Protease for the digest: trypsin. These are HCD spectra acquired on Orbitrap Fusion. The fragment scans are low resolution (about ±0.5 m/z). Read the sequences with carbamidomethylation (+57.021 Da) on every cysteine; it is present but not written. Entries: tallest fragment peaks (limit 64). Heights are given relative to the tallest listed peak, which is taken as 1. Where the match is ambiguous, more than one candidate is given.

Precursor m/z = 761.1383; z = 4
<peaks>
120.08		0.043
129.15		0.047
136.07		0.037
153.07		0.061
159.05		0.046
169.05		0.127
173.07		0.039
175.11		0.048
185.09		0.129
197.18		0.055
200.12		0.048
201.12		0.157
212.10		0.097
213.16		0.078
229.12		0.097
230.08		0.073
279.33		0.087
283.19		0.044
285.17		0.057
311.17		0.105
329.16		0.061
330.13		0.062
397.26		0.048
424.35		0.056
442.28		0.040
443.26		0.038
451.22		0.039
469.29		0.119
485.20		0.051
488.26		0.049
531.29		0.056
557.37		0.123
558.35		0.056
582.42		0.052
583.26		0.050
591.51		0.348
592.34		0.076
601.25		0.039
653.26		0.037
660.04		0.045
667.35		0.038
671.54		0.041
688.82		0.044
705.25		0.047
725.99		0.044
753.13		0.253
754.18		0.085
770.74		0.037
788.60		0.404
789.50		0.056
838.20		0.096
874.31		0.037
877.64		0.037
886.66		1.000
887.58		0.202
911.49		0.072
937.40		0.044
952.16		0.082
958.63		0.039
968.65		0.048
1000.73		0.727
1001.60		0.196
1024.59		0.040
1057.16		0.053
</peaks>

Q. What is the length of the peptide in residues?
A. 28 residues long.

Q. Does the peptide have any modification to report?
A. The answer is no.

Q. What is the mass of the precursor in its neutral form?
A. Using (m/z − 1.00728) × 4, the mass is 3040.524 Da.

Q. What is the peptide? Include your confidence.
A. GATVLSAAEELPMPVAGEQEYPEDIRLR
Probability: 99%
Could also be: none in contention

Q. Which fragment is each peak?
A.
175.11: y1
557.37: y4
279.33: y4^2
753.13: y12^2
788.60: y13^2
838.20: y14^2
886.66: y15^2
591.51: y15^3
952.16: y16^2
1000.73: y17^2
1057.16: y18^2
129.15: b2
329.16: b4
442.28: b5
671.54: b8
212.10: b3-H2O
311.17: b4-H2O
911.49: b10-H2O
1024.59: b11-H2O
136.07: imm(Y)
558.35: y4+i